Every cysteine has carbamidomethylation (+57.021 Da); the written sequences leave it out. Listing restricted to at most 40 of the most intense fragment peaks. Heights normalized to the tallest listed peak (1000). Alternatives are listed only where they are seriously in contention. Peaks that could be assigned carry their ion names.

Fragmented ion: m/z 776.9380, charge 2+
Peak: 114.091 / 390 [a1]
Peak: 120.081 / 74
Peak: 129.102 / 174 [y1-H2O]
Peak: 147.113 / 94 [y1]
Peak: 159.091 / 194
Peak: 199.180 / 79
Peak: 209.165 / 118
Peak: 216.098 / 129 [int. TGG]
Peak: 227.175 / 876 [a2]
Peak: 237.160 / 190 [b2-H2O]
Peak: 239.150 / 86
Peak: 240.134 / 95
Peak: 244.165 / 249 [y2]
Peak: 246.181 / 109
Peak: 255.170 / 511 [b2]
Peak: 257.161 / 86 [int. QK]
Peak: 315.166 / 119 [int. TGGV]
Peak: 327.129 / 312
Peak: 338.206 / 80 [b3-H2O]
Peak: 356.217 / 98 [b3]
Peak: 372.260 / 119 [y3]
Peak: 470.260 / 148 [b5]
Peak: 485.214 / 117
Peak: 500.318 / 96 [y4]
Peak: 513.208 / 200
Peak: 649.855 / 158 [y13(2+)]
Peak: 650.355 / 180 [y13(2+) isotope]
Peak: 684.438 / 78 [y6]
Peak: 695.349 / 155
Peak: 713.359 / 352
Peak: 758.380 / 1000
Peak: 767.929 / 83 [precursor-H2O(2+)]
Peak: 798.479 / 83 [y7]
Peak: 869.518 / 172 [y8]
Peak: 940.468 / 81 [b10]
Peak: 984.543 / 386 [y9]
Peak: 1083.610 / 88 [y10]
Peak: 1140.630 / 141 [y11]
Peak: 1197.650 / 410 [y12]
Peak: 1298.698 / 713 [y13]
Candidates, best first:
1. (ac)-VLTGGVDANALQKPK (more likely than not)
Precursor neutral mass: 1551.861 Da

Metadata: Species of origin: Prevotella intermedia ATCC 25611 = DSM 20706. The sample: strain: ATCC 25611; medium: brain-heart infusion and tryptic soy broth with hemin, vitamin K and cysteine; time: 24 h growth. Digestion: trypsin. What were the spectra measured on? Orbitrap Fusion Lumos.